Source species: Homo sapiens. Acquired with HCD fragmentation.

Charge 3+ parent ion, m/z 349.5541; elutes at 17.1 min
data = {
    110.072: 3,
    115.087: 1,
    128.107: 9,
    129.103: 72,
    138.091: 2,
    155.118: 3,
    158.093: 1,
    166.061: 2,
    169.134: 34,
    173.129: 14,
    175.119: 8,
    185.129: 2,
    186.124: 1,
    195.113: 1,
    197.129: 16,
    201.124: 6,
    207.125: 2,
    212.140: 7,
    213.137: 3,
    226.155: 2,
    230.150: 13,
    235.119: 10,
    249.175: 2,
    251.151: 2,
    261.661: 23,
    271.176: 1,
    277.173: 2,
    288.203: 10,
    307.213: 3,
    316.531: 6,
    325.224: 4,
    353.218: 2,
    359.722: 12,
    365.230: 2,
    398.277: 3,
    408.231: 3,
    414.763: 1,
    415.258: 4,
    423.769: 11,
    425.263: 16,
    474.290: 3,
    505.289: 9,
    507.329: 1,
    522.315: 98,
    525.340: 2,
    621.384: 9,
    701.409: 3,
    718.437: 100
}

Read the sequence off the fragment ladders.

The precursor at m/z 349.5541 with charge 3+ has a neutral mass of 1045.640 Da.

y series, reading in from the C-terminus, initial value water plus a proton (19.018):
y1 175.119: +156.101 = R
y2 288.203: +113.084 = L/I
y3 425.263: +137.060 = H
y4 522.315: +97.052 = P
y5 621.384: +99.069 = V
y6 718.437: +97.053 = P
Spacing between the final y ion and MH+: 328.21 = an unread stretch

We read the b series from the N-terminus, starting from a proton (1.007):
b2 201.124: +200.117 = a gap that may be L/I + S, or T + V (this step gives no order)
b? 525.340: +324.216 = an unread stretch

b 201.124 plus y 718.437 differs from the neutral mass plus two protons by 128.09 = K

What the steps support is [200.117]KPVPHLR; they leave the rest open. Any L could be I.

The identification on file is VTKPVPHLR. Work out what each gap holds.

VT accounts for the 200.117 gap (calc. 200.116).
Calculated mass 1045.640 Da; observed 1045.640 Da.

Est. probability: 99%
What each peak is: 718.437 (y6), 522.315 (y4), 169.134 (int. PV-CO), 261.661 (y4^2+), 197.129 (int. PV), 425.263 (y3), 173.129 (a2), 230.150 (int. TK), 359.722 (y6^2+), 423.769 (y7^2+), 288.203 (y2), 235.119 (int. PH), 621.384 (y5), 505.289 (y4-NH3), 175.119 (y1), 212.140 (int. TK-H2O), 316.531 (y8^3+), 201.124 (b2), 415.258 (y7-NH3^2+), 325.224 (int. KPV), 110.072 (immonium H), 213.137 (y3^2+), 474.290 (y8^2+), 701.409 (y6-NH3), 408.231 (y3-NH3), 226.155 (int. KP), 525.340 (b5), 251.151 (int. HL), 207.125 (int. PH-CO), 158.093 (y1-NH3), 271.176 (y2-NH3), 507.329 (b5-H2O)